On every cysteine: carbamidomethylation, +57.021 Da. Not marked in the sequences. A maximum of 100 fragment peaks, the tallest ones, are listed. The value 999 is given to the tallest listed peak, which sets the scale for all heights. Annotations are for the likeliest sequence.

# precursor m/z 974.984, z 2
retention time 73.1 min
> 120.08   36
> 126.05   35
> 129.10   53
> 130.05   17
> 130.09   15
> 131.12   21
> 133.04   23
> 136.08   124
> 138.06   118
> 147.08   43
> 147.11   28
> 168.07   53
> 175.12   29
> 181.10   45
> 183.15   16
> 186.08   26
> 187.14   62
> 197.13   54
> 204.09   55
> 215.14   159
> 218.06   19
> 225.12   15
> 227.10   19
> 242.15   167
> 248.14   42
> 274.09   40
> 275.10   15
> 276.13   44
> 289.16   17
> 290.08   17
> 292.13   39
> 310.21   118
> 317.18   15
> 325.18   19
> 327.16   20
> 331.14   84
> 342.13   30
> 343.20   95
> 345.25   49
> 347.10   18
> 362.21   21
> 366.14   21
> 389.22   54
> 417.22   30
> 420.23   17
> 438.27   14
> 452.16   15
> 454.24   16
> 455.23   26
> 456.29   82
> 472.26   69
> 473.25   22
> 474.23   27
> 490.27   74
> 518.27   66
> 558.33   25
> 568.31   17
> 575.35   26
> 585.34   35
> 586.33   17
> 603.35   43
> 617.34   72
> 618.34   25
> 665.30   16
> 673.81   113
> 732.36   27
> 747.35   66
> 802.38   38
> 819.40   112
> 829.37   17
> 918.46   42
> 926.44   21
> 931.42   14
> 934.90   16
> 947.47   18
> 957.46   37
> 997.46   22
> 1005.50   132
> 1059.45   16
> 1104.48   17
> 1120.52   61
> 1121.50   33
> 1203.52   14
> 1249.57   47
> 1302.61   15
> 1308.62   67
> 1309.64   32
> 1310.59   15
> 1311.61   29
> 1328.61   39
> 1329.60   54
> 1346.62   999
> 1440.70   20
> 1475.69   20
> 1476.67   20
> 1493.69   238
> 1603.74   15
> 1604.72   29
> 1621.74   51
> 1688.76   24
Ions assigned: 120.08 (F immonium) | 175.12 (y(1)) | 187.14 (a(2)) | 197.13 (b(2)-H2O) | 215.14 (b(2)) | 227.10 (internal PE) | 242.15 (internal IQ) | 248.14 (internal QF-CO) | 276.13 (internal QF) | 289.16 (y(2)) | 310.21 (b(3)-H2O) | 325.18 (internal TIQ-H2O) | 342.13 (internal PED) | 343.20 (internal TIQ) | 389.22 (internal IQF) | 417.22 (y(3)) | 438.27 (b(4)-H2O) | 456.29 (b(4)) | 490.27 (internal TIQF) | 518.27 (y(4)) | 575.35 (a(5)) | 585.34 (b(5)-H2O) | 603.35 (b(5)) | 617.34 (y(5)) | 665.30 (y(12)-NH3++) | 673.81 (y(12)++) | 732.36 (y(6)) | 747.35 (y(13)++) | 819.40 (y(7)) | 918.46 (y(8)) | 1005.50 (y(9)) | 1120.52 (y(10)) | 1249.57 (y(11)) | 1328.61 (y(12)-H2O) | 1329.60 (y(12)-NH3) | 1346.62 (y(12)) | 1475.69 (y(13)-H2O) | 1476.67 (y(13)-NH3) | 1493.69 (y(13)) | 1603.74 (y(14)-H2O) | 1604.72 (y(14)-NH3) | 1621.74 (y(14))
Shortlist: {"ITIQFPEDSVSDVTQNR": "99%"}
Modified residues: none
Chemical formula: C83H133N23O31
Explained intensity: 66%
Bonds covered: 15 of 16
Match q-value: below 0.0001
Protein match: Inter-alpha-trypsin inhibitor heavy chain 2 (itih2, A0A8C4NZU9)
Observed mass: 1947.953 Da

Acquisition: Sample species: Dicentrarchus labrax. Recorded for this sample: material: blood serum. Digest: trypsin. The measurements were made on Orbitrap Exploris 480.